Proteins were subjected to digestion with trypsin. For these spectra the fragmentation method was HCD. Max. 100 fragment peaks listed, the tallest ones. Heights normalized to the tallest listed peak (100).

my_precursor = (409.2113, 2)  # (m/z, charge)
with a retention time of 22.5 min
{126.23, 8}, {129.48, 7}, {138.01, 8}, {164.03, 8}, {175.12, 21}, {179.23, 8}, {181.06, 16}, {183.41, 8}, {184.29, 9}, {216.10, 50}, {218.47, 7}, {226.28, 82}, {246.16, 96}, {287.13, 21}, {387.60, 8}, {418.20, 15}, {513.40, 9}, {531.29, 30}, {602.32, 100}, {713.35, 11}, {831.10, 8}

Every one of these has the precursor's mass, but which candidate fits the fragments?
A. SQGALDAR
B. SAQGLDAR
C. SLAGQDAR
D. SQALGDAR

Choice D (SQALGDAR).

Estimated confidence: confident, 99%
Assignments: 602.32: y6, 246.16: y2, 216.10: b2, 531.29: y5, 287.13: b3, 175.12: y1, 418.20: y4, 713.35: y7-17